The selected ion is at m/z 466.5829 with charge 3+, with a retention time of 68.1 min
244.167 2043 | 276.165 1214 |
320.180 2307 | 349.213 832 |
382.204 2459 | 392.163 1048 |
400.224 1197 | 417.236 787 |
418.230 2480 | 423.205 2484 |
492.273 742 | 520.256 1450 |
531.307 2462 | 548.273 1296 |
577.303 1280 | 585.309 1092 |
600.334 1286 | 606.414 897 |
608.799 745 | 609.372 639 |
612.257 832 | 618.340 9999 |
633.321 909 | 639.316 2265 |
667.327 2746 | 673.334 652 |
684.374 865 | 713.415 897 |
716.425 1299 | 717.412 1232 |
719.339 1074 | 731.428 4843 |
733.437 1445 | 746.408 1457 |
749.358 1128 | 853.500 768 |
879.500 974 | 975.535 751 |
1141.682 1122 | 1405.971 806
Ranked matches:
#1 FKM[+15.9949]PFLSISSPK (confidence 99%)
Mods: oxidation on M3
Formula: C66H104N14O17S
Monoisotopic mass: 1396.7425 Da
Precursor mass error: -11.1 ppm
Share of listed intensity explained: 52%
Cleavages seen: 7 of 11
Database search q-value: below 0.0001
Taxon: Homo sapiens
Neutral mass: 1396.727 Da
Ion assignments: y6 = 618.340 | y7 = 731.428 | b5 = 667.327 | b3 = 423.205 | y4 = 418.230 | y5 = 531.307 | y2 = 244.167 | b4 = 520.256 | y6-H2O = 600.334 | y4-H2O = 400.224 | int M[+15.9949]PF = 392.163 | y7-H2O = 713.415 | y9 = 975.535

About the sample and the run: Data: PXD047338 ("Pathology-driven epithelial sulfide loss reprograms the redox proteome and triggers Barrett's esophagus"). Material from Homo sapiens was analysed. The study examines protein persulfidation and total proteome changes in esophageal epithelium across healthy squamous, reflux-exposed (GERD) and metaplastic (Barrett's esophagus) tissue from patients. Experimental models altering hydrogen sulfide levels are also used. Recorded for this sample: material: esophageal biopsy. The digest was prepared with trypsin. Acquired on timsTOF Pro 2.